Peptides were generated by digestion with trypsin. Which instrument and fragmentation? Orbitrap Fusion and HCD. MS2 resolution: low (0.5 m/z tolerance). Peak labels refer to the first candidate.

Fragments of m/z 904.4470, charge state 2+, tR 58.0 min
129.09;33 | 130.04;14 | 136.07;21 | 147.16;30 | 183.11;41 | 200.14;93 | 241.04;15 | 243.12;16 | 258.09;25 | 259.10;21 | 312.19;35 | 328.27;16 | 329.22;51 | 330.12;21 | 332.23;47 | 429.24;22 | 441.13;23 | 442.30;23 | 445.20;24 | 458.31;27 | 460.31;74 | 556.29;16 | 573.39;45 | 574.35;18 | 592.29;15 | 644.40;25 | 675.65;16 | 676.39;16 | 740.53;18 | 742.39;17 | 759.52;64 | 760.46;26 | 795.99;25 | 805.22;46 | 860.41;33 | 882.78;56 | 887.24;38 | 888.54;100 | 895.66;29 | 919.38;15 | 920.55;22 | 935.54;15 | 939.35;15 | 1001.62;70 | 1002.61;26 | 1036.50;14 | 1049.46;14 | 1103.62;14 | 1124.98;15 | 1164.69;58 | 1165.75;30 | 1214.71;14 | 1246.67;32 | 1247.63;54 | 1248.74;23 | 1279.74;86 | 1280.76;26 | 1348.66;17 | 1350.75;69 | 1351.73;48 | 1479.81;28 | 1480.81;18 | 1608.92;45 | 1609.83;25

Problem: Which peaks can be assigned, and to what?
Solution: 888.54 y7, 200.14 b2, 1279.74 y10, 460.31 y4, 1001.62 y8, 1350.75 y11, 759.52 y6, 1164.69 y9, 329.22 b3, 1351.73 y11 M+1, 332.23 y3, 805.22 y13^2+, 573.39 y5, 1608.92 y13, 183.11 b2-NH3, 312.19 b3-NH3, 129.09 y1-H2O, 1165.75 y9 M+1, 147.16 y1, 895.66 p-H2O^2+, 1479.81 y12, 458.31 b4, 1280.76 y10 M+1, 760.46 y6 M+1, 1002.61 y8 M+1, 1609.83 y13 M+1, 795.99 y13-H2O^2+, 644.40 b6, 258.09 y2-NH3, 442.30 y4-H2O, 441.13 b4-NH3, 920.55 b8, 136.07 imm(Y), 740.53 y12^2+, 1480.81 y12 M+1, 574.35 y5 M+1, 1348.66 b11, 742.39 y6-NH3, 1049.46 b9

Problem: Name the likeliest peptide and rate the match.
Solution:
1. AQEEADYIEWLKGQK, probability 0.99

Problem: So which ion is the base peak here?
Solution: What appears at m/z 888.54 is y7, namely the last 7 residues (EWLKGQK), charge 1+.

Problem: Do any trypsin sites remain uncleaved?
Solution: 1 (after K12).